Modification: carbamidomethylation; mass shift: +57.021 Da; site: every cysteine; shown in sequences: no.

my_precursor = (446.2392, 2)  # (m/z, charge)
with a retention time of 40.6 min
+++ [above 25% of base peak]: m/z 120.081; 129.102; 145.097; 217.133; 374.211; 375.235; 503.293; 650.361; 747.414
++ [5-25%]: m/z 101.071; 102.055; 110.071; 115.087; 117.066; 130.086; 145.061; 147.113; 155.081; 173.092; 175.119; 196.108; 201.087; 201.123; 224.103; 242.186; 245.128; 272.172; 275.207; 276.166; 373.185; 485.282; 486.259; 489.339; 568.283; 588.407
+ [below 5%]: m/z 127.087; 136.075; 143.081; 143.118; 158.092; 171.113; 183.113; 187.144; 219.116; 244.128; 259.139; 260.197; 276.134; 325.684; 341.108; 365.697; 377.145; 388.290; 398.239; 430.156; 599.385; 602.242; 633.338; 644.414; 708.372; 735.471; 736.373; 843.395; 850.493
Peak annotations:
y1 175.12
y2 276.17
y3 375.24
y4 503.29
y5 650.36
y5++ 325.68
y6 747.41
y6++ 374.21
b2 145.06
y1-NH3 158.09
y2-NH3 259.14
y4-H2O 485.28
y5-NH3 633.34
y6-NH3++ 365.70
b3-H2O 224.10
a2 117.07
internal VT-H2O 183.11
internal VT 201.12
internal PF-CO 217.13
internal PF 245.13
internal FQ 276.13
internal PFQ 373.19
imm Q 101.07
imm F 120.08
Proposed peptides:
* GSPFQVTR, high
Formula: C39H62N12O12 | Precursor mass error: +3.2 ppm | Explained intensity: 64% | Backbone bonds with an ion: 6 of 7 | From protein: Dipeptidyl peptidase 3 (DPP3, Q9NY33) | Protein positions: 241-248 | Taxon: Homo sapiens | Residues the ladder does not order: G1-S2

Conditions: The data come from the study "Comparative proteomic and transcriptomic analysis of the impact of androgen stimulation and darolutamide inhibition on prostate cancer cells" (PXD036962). The analysed material came from Homo sapiens. VCaP cells lysed in 5% SDS, trypsin digestion (S-trap), high-pH reverse phase fractionation into 6 fractions, 2 h nanoLC-MS/MS on Q Exactive Plus, label-free quantification with MaxQuant. Sample details: strain: VCaP; material: prostate cancer cell line. Digestion enzyme: trypsin. Data were collected with HCD fragmentation on Q Exactive Plus.